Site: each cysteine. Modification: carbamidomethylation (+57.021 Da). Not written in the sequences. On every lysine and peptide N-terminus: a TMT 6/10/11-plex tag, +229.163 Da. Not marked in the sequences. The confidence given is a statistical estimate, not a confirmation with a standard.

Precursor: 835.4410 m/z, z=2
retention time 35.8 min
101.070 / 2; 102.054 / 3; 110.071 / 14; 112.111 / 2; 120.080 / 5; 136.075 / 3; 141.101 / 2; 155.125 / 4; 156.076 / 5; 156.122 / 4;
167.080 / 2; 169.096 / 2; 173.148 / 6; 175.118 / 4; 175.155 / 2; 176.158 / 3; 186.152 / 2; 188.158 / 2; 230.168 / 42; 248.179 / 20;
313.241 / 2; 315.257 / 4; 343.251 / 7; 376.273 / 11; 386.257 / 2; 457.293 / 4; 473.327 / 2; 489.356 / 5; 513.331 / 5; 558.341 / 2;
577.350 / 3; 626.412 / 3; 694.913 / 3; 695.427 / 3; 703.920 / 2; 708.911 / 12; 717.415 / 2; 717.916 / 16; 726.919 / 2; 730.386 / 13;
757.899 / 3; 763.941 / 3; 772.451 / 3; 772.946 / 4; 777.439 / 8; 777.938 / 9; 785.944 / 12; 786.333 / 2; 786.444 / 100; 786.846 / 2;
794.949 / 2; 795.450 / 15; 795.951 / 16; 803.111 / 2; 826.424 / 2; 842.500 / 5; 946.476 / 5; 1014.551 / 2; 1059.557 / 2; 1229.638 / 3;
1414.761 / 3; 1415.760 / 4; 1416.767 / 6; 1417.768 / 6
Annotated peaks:
y1 156.076
y2 513.331
y3 626.412
b1 343.251
b2 457.293
b3 558.341
b5 730.386
b9²⁺ 757.899
y5-H3PO4 842.500
y7-H3PO4 1014.551
y9-H3PO4 1229.638
b7-H3PO4 946.476
b8-H3PO4 1059.557
b9-H3PO4²⁺ 708.911
a1 315.257
prec-H3PO4²⁺ 786.444
prec-H2O²⁺ 826.424
immonium H 110.071
immonium F 120.080
tag ion 230.168
Assignment: LNTGDFS(+79.97)LKH
Chance of being right: 99%
Formula: C66[13C]8H119N16[15N]2O23P | Matched intensity: 53% | Bonds covered: 7 of 9 | Protein's organism: Danio rerio | Neutral mass: 1668.867 Da | Order taken from the database: G4-D5, F6-S7

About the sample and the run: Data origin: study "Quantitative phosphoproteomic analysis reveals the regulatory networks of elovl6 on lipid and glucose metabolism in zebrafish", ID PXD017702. The sample material stems from Danio rerio. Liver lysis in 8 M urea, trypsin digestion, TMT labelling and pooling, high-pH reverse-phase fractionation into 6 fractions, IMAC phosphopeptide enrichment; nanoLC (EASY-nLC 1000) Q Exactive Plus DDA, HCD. Sample conditions: material: liver; extract: IMAC phosphopeptide enrichment; tmt mix: wild type and elovl6 knockout livers. Digestion: trypsin. Mass spectrometer Q Exactive Plus, fragmentation HCD.